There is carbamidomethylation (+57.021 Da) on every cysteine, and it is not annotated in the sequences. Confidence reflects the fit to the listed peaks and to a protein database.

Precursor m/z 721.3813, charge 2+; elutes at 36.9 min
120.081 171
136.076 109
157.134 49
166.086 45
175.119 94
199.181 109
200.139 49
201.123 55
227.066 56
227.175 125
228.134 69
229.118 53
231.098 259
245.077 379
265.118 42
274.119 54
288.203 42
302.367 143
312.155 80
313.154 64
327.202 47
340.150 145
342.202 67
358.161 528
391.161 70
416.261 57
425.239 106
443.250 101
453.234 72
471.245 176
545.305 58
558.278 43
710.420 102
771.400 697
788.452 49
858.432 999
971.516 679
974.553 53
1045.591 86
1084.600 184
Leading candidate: EDLLLSPEELQR (secure)
Mods: none | Theoretical neutral mass: 1440.7460 Da | Intensity explained: 73% | Backbone bonds with an ion: 8 of 11 | Taxon: Legionella pneumophila | Observed mass: 1440.748 Da
Assigned peaks: 175.119 is y1, 416.261 is y3, 545.305 is y4, 771.400 is y6, 858.432 is y7, 971.516 is y8, 1084.600 is y9, 245.077 is b2, 358.161 is b3, 471.245 is b4, 227.066 is b2-H2O, 340.150 is b3-H2O, 453.234 is b4-H2O, 443.250 is a4, 199.181 is internal-LL-CO, 201.123 is internal-LS, 227.175 is internal-LL, 229.118 is internal-DL, 342.202 is internal-DLL

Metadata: Biological source: Legionella pneumophila. Cleaved with trypsin. Fragmentation by HCD; spectra measured on Q Exactive.